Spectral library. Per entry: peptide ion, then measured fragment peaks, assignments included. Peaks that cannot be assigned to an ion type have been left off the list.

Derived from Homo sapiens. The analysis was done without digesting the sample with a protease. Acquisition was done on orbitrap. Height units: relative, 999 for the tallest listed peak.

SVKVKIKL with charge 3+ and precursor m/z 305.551
'72.081' '150' [imm(V)]
'84.081' '286' [imm(K-17)]
'86.097' '999' [imm(L/I)]
'114.092' '67' [y(1)-18]
'132.102' '152' [y(1)]
'159.113' '831' [a(2)]
'187.108' '66' [b(2)]
'242.186' '80' [y(2)-18]
'260.197' '123' [y(2)]
'299.876' '61' [prec-17^3]
'373.280' '67' [y(3)]
'392.275' '11' [b(7)^2]
'396.264' '12' [b(4)-18]
'405.795' '16' [y(7)-17^2]
'414.273' '35' [b(4)]
'469.349' '67' [int(KVKI)]
'501.376' '68' [y(4)]
'600.443' '204' [y(5)]
'711.513' '405' [y(6)-17]
'728.537' '515' [y(6)]
'827.607' '297' [y(7)]
'914.638' '571' [prec]
Confidence: very high, 99%

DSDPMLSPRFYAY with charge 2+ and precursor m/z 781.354
'120.081' '36' [imm(F)]
'136.076' '105' [imm(Y)]
'175.071' '20' [a(2)]
'182.081' '68' [y(1)]
'185.056' '68' [b(2)-18]
'201.106' '121' [int(PM-28)]
'201.122' '15' [int(LS)]
'203.066' '26' [b(2)]
'213.087' '20' [int(DP)]
'229.100' '101' [int(PM)]
'235.108' '15' [y(2)-18]
'253.118' '58' [y(2)]
'300.082' '90' [b(3)-18]
'318.093' '44' [b(3)]
'342.184' '67' [int(PML)]
'344.127' '40' [int(DPM)]
'397.135' '17' [b(4)-18]
'415.146' '112' [b(4)]
'429.216' '23' [int(PMLS)]
'457.211' '35' [int(DPML)]
'528.176' '16' [b(5)-18]
'546.186' '77' [b(5)]
'635.330' '15' [int(PRFYA)]
'641.259' '36' [b(6)-18]
'659.269' '121' [b(6)]
'719.351' '16' [y(5)]
'728.290' '17' [b(7)-18]
'746.302' '68' [b(7)]
'816.403' '513' [y(6)]
'903.435' '999' [y(7)]
'1016.519' '643' [y(8)]
'1146.523' '17' [b(10)]
'1147.558' '216' [y(9)]
'1226.604' '18' [y(10)-18]
'1244.611' '679' [y(10)]
'1281.587' '13' [a(11)]
'1309.585' '57' [b(11)]
'1352.621' '12' [a(12)]
'1380.619' '49' [b(12)]
Confidence: very high, 99%

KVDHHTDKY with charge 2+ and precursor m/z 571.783
'84.082' '370' [imm(K-17)]
'88.040' '17' [imm(D)]
'101.108' '27' [a(1)]
'110.072' '95' [imm(H)]
'136.076' '74' [imm(Y)]
'182.082' '18' [y(1)]
'310.177' '140' [y(2)]
'343.198' '99' [b(3)]
'390.151' '18' [int(DHH)]
'472.737' '24' [b(8)-17^2]
'480.258' '37' [b(4)]
'491.198' '27' [int(DHHT)]
'507.736' '33' [y(8)^2]
'526.251' '36' [y(4)]
'617.313' '48' [b(5)]
'663.312' '56' [y(5)]
'800.371' '121' [y(6)]
'815.382' '46' [b(7)-18]
'833.391' '225' [b(7)]
'915.397' '126' [y(7)]
'961.487' '320' [b(8)]
'1014.463' '34' [y(8)]
'1142.562' '999' [prec]
Confidence: very high, 99%